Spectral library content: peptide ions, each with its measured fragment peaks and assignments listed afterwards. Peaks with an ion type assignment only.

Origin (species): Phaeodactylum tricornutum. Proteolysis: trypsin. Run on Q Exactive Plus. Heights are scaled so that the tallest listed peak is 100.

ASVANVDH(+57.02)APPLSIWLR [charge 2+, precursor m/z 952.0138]
#1 981.585 / 100 y_8
#2 175.119 / 54 y_1
#3 823.438 / 47 y_14^2
#4 851.396 / 40 b_8
#5 1361.733 / 38 y_11
#6 943.005 / 37 parent-18^2
#7 922.435 / 35 b_9
#8 787.923 / 35 y_13^2
#9 894.441 / 32 a_9
#10 240.133 / 30 b_3-18
#11 1052.626 / 21 y_9
#12 1246.705 / 20 y_10
#13 730.903 / 18 y_12^2
#14 872.975 / 18 y_15^2
#15 681.368 / 17 y_11^2
#16 159.091 / 17 W immonium
#17 474.281 / 16 y_3
#18 623.852 / 15 y_10^2
#19 884.532 / 14 y_7
#20 1574.842 / 14 y_13
#21 1460.796 / 12 y_12
#22 329.181 / 12 b_4
#23 258.144 / 12 b_3
#24 1411.718 / 11 b_14-18
#25 779.403 / 10 y_13-17^2
#26 587.367 / 7 y_4
#27 201.122 / 6 int(LS)
#28 674.397 / 6 y_5
#29 186.087 / 6 int(AN)
#30 159.076 / 6 b_2
#31 457.256 / 5 y_3-17
#32 964.555 / 5 y_8-17
ID confidence: 90%

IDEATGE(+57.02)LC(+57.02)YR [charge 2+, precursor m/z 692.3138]
#1 136.075 / 100 Y immonium
#2 175.118 / 94 y_1
#3 229.117 / 90 b_2
#4 955.425 / 86 y_7
#5 854.377 / 82 y_6
#6 201.123 / 63 a_2
#7 611.298 / 47 y_4
#8 1026.460 / 44 y_8
#9 102.055 / 42 E immonium
#10 1270.528 / 42 y_10
#11 797.359 / 41 y_5
#12 498.210 / 40 y_3
#13 1155.505 / 37 y_9
#14 316.112 / 26 int(DEA)
ID confidence: 90%

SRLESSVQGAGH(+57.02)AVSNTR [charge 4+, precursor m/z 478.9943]
#1 569.273 / 100 y_11-17^2
#2 660.329 / 83 b_6
#3 513.755 / 78 y_10^2
#4 647.344 / 68 y_6
#5 642.319 / 61 b_6-18
#6 175.119 / 50 y_1
#7 632.334 / 47 a_6
#8 576.309 / 47 y_5
#9 477.242 / 34 y_4
#10 568.779 / 32 y_11-18^2
#11 731.401 / 29 a_7
#12 486.266 / 26 b_4
#13 449.726 / 26 y_8^2
#14 421.216 / 19 y_7^2
#15 759.400 / 17 b_7
#16 630.318 / 16 y_6-17
#17 158.092 / 14 y_1-17
#18 577.782 / 13 y_11^2
#19 555.288 / 13 b_5-18
#20 485.245 / 13 y_9^2
ID confidence: 90%